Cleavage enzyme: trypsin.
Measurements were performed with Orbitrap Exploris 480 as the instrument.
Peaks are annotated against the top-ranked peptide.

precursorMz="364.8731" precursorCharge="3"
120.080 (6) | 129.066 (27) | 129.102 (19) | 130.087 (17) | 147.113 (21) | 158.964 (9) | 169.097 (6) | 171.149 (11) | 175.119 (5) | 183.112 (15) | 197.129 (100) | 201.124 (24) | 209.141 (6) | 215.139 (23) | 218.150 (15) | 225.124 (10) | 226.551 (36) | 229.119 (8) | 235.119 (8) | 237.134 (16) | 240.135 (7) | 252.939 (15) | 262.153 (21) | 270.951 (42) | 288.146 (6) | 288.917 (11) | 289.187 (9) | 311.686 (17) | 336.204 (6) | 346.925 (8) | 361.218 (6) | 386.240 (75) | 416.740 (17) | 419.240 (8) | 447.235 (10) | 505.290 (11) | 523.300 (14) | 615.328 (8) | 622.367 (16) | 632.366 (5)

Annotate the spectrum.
{"y1+ +K": 147.11, "y2+ +A": 218.15, "y3+ +A": 289.19, "y4+ +P": 386.24, "y5+ +H": 523.30, "y5++": 262.15, "y6+ +V": 622.37, "y6++": 311.69, "y7++ +V": 361.22, "y1-H2O+": 129.10, "y1-NH3+": 130.09, "y2-NH3+": 201.12, "y8-H2O++": 416.74, "b2-H2O+": 225.12, "a2+": 215.14, "internal PA": 169.10, "internal VH-CO": 209.14, "internal EV": 229.12, "internal HP": 235.12, "internal VH": 237.13, "internal PAA": 240.14, "internal VVH": 336.20}

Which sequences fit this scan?
EIEVVHPAAK
Confidence: near certain, 99%

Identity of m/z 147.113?
The peak at m/z 147.113 belongs to y1+, i.e. the last residue (K), charge 1+.

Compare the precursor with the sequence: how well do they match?
The deviation from the calculated m/z of 364.8731 is 0.0 ppm.